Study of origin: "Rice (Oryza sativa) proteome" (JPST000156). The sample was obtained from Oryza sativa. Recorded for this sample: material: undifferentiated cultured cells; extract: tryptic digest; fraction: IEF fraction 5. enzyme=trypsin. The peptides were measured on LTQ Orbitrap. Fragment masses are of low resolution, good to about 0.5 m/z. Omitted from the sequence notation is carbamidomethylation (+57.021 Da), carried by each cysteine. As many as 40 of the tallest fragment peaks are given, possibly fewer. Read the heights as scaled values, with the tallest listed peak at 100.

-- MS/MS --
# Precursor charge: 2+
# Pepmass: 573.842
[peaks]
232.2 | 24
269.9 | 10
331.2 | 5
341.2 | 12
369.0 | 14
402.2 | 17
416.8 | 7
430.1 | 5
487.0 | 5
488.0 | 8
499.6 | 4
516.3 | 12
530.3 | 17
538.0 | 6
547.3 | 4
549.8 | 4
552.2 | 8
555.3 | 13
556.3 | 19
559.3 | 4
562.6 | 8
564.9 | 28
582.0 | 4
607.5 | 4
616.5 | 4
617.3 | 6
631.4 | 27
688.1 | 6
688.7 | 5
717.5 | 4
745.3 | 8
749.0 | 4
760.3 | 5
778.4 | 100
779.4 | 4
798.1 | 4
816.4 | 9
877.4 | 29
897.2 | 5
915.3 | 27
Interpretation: VGLVFTQAVGR
Conf.: firm
Runners-up: n/a
Elemental formula: C52H87N15O14
Monoisotopic mass: 1145.6557 Da
Matched intensity: 72%
Precursor neutral mass: 1145.669 Da
Stretches of unproven order: V1-L3, G10-R11
Interpreted peaks: {"y2": 232.2, "b3": 269.9, "y3": 331.2, "a4": 341.2, "b4": 369.0, "y4": 402.2, "b5": 516.3, "y5": 530.3, "prec-H2O^2": 564.9, "b6": 617.3, "y6": 631.4, "b7": 745.3, "y7-H2O": 760.3, "y7": 778.4, "y7 iso1": 779.4, "b8": 816.4, "y8": 877.4, "b9": 915.3}